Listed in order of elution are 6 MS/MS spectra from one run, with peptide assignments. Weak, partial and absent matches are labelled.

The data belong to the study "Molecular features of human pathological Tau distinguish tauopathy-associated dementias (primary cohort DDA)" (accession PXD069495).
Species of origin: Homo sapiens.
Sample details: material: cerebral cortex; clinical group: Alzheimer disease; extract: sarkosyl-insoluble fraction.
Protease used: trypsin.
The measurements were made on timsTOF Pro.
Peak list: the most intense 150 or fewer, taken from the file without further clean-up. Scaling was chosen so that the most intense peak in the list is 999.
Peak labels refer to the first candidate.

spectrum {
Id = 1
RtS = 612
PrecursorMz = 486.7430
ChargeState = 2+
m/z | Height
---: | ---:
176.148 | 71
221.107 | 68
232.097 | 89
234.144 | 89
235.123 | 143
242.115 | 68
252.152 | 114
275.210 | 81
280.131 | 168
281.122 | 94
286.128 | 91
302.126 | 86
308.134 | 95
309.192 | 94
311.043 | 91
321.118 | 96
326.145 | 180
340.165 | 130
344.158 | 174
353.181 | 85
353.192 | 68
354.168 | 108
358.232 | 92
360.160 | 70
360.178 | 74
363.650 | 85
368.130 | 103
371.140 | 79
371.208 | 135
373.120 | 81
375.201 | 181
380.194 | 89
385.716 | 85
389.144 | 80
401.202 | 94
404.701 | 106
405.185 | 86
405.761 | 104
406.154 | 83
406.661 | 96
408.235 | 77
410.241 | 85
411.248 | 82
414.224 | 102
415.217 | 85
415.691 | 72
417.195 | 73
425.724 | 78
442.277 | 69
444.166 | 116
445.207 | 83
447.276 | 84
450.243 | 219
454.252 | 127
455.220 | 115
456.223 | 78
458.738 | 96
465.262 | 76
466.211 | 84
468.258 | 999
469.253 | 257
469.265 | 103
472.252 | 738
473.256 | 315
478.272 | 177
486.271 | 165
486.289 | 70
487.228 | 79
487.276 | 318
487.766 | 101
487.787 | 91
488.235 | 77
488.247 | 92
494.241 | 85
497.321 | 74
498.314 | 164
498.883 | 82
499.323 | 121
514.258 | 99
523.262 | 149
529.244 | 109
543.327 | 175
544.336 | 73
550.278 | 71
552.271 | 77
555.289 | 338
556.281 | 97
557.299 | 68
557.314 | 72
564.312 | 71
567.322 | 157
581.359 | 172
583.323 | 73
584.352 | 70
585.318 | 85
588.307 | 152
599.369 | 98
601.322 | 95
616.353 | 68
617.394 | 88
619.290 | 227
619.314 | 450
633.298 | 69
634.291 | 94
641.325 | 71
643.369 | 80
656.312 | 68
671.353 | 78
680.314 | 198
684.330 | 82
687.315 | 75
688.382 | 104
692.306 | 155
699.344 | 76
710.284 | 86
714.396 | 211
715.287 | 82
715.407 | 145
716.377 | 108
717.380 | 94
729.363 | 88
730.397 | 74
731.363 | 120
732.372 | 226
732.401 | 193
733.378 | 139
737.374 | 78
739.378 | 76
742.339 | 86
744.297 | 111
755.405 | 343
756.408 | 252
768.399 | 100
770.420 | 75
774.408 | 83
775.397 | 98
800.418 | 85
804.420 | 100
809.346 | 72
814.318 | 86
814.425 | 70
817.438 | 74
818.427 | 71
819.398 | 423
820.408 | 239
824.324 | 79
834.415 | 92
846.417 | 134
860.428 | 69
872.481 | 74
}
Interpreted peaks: none
Candidates: no peptide assigned

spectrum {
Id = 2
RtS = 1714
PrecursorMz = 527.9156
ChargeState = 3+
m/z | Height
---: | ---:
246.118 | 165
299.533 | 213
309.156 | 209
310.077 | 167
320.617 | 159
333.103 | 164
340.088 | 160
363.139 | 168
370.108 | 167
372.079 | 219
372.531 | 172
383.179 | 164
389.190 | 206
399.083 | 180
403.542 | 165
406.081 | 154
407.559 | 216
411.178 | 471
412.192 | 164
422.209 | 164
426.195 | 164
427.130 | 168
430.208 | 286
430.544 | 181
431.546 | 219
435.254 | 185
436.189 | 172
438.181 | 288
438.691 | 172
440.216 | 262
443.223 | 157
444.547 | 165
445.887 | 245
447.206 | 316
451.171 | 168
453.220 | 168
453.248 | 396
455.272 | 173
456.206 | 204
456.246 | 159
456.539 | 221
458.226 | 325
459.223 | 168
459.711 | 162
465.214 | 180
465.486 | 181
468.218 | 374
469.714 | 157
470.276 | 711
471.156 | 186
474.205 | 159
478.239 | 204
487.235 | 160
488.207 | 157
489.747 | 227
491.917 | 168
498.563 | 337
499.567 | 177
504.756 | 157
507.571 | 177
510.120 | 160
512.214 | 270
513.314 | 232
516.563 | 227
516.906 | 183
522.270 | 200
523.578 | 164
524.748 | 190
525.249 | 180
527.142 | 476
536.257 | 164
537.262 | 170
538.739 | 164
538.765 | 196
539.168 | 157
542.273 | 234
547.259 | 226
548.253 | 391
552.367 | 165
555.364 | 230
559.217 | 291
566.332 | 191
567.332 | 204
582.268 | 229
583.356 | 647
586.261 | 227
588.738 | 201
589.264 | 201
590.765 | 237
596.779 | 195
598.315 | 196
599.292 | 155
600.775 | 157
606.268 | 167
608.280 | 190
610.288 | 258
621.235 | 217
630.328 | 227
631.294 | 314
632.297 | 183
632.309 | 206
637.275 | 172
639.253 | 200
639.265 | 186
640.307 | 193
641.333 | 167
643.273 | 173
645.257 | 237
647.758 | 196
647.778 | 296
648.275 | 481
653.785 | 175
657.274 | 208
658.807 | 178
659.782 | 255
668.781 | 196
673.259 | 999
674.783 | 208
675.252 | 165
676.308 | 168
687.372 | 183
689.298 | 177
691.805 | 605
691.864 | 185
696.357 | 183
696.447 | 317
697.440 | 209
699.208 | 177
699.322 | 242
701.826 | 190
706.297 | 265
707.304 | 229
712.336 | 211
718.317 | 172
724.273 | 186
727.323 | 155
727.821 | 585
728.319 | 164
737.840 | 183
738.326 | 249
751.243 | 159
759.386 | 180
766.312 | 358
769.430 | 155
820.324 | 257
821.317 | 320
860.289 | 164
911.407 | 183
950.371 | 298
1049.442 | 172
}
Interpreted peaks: none
Candidates: unknown

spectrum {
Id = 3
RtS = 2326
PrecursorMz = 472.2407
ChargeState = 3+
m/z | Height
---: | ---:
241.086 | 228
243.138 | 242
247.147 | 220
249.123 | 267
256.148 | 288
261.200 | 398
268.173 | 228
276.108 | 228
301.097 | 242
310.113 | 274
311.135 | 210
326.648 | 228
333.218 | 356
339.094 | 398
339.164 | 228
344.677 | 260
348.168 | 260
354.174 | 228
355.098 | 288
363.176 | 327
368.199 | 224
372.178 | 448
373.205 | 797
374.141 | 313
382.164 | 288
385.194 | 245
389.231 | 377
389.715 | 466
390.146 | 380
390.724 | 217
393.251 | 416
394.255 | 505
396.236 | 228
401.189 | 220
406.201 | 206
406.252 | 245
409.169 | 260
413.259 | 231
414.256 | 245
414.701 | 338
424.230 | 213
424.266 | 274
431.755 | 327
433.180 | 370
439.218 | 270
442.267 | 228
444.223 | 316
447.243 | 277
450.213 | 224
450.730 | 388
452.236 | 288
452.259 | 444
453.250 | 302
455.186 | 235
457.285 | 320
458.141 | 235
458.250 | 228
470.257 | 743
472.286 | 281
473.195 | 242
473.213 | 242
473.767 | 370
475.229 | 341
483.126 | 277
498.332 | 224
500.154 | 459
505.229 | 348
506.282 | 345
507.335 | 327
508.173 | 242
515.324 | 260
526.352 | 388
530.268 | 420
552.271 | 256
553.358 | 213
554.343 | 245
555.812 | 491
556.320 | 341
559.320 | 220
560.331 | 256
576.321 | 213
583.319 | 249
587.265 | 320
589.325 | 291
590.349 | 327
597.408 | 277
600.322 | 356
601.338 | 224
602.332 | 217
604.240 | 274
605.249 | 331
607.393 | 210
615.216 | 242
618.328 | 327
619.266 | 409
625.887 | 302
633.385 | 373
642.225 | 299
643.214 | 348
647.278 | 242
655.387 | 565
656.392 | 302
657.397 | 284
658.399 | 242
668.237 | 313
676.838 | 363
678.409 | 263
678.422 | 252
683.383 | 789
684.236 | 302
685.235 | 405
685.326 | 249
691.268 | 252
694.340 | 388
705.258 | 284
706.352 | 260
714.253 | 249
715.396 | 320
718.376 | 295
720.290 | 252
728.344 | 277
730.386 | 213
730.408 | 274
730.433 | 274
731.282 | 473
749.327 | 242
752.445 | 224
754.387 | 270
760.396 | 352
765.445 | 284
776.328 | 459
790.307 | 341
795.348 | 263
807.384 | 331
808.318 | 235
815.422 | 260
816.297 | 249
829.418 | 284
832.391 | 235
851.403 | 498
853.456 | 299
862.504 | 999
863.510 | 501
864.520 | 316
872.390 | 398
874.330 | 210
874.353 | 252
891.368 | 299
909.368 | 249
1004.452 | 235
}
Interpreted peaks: none
Candidates: no reliable match

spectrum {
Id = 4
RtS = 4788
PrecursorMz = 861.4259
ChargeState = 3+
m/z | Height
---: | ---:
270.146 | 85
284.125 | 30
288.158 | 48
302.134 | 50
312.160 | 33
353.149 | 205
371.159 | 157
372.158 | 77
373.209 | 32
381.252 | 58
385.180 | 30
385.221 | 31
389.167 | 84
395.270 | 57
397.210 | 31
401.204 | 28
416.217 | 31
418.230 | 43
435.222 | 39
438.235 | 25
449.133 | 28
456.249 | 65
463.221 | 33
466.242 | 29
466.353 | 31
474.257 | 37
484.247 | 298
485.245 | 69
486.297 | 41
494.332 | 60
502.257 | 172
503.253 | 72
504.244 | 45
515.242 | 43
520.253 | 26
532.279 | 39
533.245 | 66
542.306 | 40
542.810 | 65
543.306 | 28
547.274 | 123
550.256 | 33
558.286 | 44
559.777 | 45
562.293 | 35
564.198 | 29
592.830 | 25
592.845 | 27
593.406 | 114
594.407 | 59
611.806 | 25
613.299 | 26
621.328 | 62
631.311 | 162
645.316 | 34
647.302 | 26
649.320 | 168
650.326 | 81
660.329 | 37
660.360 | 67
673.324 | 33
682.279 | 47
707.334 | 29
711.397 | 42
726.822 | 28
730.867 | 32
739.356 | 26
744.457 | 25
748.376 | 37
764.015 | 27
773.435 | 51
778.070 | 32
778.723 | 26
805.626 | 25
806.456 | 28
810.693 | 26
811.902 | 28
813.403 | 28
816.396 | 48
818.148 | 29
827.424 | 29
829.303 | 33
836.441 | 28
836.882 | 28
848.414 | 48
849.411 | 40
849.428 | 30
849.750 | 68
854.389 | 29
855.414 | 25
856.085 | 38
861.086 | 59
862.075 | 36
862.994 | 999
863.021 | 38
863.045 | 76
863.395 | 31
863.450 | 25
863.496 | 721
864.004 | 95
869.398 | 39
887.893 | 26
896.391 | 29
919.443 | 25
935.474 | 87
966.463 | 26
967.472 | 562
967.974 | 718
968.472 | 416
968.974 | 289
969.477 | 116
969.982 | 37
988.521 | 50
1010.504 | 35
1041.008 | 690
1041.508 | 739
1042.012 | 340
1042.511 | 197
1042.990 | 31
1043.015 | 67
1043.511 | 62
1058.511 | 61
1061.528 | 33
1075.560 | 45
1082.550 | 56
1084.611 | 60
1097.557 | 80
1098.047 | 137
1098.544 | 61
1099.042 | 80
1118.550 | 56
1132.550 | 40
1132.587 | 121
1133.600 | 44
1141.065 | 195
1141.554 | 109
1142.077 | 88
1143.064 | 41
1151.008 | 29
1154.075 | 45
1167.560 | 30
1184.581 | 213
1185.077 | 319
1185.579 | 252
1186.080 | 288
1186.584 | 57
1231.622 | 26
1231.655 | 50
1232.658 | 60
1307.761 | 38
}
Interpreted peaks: 744.457 -> y6, 811.902 -> y13++, 967.472 -> y16++, 1041.008 -> y17++, 1097.557 -> y18++, 1141.065 -> y19++, 1184.581 -> y20++, 302.134 -> b3, 389.167 -> b4, 502.257 -> b5, 649.320 -> b6, 935.474 -> y16-CH4SO++, 1132.550 -> y19-NH3++, 284.125 -> b3-H2O, 371.159 -> b4-H2O, 631.311 -> b6-H2O, 474.257 -> a5, 621.328 -> a6, 855.414 -> precursor-H2O+++, 270.146 -> internal-SSL-H2O, 288.158 -> internal-SSL, 435.222 -> internal-SSLF, 650.326 -> b6 isotope, 967.974 -> y16++ isotope, 968.472 -> y16++ 2nd isotope, 968.974 -> y16++ 3rd isotope, 1041.508 -> y17++ isotope, 1042.012 -> y17++ 2nd isotope, 1042.511 -> y17++ 3rd isotope, 1185.077 -> y20++ isotope, 1185.579 -> y20++ 2nd isotope, 1186.080 -> y20++ 3rd isotope
Candidates:
- DVSSLFPDVVNC[+71.0371]M[+15.9949]QTDNLELKK [0.90]

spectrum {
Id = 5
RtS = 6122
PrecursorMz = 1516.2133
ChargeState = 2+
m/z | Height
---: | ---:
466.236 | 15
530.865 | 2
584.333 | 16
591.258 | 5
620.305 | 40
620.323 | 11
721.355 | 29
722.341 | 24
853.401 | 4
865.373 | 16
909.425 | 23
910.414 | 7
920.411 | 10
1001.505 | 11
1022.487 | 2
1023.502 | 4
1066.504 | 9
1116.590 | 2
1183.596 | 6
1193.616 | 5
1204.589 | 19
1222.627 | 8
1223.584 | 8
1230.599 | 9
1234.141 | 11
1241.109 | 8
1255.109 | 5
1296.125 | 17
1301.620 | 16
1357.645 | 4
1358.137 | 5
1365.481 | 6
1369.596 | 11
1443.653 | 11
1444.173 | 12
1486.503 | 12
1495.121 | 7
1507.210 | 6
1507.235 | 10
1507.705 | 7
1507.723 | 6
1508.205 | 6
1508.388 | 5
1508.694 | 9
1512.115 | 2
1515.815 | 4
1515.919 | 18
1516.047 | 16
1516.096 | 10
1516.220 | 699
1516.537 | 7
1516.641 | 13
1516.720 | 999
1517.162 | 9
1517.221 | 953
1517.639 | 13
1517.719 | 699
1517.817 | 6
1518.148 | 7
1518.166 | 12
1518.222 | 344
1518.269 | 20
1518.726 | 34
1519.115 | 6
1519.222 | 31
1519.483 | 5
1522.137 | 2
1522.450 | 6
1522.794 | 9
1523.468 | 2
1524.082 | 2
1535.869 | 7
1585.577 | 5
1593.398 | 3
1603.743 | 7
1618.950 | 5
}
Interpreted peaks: 466.236 -> y4, 620.305 -> y6, 721.355 -> y7, 909.425 -> y9, 1022.487 -> y10, 1222.627 -> y12, 1603.743 -> y15, 1296.125 -> y24++, 1001.505 -> b9, 1357.645 -> b12, 1255.109 -> b23++, 1204.589 -> y12-H2O, 1507.210 -> precursor-H2O++, 1507.705 -> precursor-H2O++ isotope, 1507.723 -> precursor-H2O++ isotope, 1508.205 -> precursor-H2O++ 2nd isotope
Candidates:
- GVFHGIENFINEASYMSILGMTPGFGDK [0.90]

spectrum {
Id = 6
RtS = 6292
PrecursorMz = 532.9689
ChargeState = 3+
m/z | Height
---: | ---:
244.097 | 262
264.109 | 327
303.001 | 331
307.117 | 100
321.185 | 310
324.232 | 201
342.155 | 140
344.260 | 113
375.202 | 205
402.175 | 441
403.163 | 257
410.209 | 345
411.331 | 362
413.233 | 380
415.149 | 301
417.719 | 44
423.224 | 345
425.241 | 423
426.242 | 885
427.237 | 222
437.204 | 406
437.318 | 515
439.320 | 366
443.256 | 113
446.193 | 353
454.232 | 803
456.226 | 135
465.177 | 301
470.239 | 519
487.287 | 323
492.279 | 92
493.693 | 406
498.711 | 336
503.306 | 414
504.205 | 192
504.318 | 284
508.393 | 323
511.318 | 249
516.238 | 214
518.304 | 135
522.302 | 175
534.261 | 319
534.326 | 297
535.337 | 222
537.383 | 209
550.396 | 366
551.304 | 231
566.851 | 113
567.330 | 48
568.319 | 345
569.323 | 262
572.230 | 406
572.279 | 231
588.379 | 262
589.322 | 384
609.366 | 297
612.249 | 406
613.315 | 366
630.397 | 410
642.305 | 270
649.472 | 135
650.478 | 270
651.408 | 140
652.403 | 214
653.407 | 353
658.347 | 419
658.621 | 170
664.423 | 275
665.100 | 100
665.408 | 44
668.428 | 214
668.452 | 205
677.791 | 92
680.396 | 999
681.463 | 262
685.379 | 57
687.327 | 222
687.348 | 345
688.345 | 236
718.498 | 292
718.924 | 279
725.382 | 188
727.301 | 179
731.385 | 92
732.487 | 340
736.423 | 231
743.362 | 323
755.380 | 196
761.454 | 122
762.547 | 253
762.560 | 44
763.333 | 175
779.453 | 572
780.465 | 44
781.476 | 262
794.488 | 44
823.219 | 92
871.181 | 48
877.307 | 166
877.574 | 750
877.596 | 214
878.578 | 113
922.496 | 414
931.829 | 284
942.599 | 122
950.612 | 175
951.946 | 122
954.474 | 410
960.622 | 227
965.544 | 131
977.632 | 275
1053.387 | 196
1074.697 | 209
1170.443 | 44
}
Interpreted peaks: none
Candidates: no reliable match